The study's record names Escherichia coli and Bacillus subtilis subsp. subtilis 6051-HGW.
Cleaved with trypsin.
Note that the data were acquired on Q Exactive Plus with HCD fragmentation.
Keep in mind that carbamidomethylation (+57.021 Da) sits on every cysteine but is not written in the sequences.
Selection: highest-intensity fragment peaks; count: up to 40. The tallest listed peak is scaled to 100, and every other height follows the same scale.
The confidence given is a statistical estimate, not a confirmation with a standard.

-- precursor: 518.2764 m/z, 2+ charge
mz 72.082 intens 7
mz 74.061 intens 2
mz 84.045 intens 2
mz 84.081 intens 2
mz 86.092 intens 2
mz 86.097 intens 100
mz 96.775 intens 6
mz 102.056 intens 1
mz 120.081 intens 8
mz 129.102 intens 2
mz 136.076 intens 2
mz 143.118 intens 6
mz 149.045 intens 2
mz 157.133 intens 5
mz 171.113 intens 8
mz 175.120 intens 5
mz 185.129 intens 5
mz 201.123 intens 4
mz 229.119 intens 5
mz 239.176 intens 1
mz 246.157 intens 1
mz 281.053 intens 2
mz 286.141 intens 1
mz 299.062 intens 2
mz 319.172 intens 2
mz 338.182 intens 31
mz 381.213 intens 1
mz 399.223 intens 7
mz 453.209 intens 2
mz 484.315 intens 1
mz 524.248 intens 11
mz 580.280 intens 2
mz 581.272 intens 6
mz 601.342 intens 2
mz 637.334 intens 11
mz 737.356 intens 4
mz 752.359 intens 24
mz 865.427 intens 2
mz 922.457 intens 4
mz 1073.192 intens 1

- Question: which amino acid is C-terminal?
  Residue: arginine (R).

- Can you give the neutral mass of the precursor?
  1034.538 Da, calculated as (m/z − 1.00728) × 2.

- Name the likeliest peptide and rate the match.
  #1 LGIDIADYR	0.99

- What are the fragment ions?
  - 86.097: imm. L/I
- 136.076: imm. Y
- 143.118: a2
- 157.133: int IA-28
- 171.113: b2
- 175.120: y1
- 185.129: int IA
- 201.123: int ID-28
- 229.119: int ID
- 286.141: int GID
- 319.172: y5^2
- 338.182: y2
- 381.213: b4-18
- 399.223: b4
- 453.209: y3
- 524.248: y4
- 637.334: y5
- 752.359: y6
- 865.427: y7
- 922.457: y8

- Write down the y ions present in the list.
  y1, y2, y3, y4, y5, y6, y7 and y8.